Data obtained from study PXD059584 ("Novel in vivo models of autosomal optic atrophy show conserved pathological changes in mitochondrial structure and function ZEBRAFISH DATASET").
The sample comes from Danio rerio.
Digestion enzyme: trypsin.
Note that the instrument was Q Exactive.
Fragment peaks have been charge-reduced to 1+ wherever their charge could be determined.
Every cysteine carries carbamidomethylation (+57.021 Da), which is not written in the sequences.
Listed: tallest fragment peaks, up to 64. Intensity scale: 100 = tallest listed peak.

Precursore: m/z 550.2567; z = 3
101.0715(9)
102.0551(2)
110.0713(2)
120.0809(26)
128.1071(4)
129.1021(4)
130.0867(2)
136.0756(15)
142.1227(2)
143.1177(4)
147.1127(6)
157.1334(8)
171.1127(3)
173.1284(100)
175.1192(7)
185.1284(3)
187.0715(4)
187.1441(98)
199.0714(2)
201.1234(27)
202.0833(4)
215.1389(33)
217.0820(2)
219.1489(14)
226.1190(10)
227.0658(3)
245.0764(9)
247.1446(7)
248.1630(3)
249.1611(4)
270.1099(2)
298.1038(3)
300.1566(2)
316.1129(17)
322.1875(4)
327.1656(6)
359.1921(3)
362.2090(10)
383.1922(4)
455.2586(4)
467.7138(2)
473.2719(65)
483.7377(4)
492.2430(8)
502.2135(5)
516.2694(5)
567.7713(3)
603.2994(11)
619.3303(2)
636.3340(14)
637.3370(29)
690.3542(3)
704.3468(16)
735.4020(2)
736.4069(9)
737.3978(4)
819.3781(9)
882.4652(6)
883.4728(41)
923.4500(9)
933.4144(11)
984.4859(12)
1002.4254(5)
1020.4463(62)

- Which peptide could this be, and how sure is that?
  SLEDAISNDTSGHFR
Match confidence: 0.99

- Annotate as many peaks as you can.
  102.06 is imm(E); 110.07 is imm(H); 120.08 is imm(F); 173.13 is a_2; 175.12 is y_1; 201.12 is b_2; 298.10 is internal EDA-H2O; 300.16 is internal DAI; 316.11 is internal EDA; 322.19 is y_2; 502.21 is y_9-NH3^2; 516.27 is y_4; 603.30 is y_5; 704.35 is y_6; 819.38 is y_7; 933.41 is y_8; 1020.45 is y_9